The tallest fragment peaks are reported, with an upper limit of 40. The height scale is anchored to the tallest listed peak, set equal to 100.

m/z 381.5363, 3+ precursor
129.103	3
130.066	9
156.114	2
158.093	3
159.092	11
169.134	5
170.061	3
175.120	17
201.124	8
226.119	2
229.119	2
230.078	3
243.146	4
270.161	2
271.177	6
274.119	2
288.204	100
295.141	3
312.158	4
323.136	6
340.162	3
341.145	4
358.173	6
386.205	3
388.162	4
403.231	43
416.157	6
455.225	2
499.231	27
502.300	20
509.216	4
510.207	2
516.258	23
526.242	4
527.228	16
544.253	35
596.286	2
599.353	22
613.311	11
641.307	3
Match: KNDWPVDIR
Chance of being right: 0.99
PTMs: none
Formula: C51H79N15O15
Monoisotopic mass: 1141.5880 Da
Intensity explained: 83%
Backbone bonds with an ion: 7 of 8
Measured neutral mass: 1141.587 Da
Residues the ladder does not order: K1-N2
Peak identities: y1-17 at 158.093; immonium W at 159.092; y1 at 175.120; int. DI-28 at 201.124; b2-17 at 226.119; int. DI at 229.119; int. ND at 230.078; b2 at 243.146; y2-17 at 271.177; y2 at 288.204; int. PVD at 312.158; b3-18 at 340.162; b3-17 at 341.145; b3 at 358.173; y3-17 at 386.205; y3 at 403.231; int. NDW at 416.157; y4 at 502.300; a4 at 516.258; b4-18 at 526.242; b4-17 at 527.228; b4 at 544.253; y5 at 599.353; a5 at 613.311; b5 at 641.307

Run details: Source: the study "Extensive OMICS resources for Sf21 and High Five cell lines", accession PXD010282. The study covers Spodoptera frugiperda and Trichoplusia ni. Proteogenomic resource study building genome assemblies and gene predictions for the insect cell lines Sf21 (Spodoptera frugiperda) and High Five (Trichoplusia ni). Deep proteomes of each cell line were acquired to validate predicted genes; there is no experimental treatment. Protease used: trypsin. Fragment peaks have been charge-reduced to 1+ wherever their charge could be determined.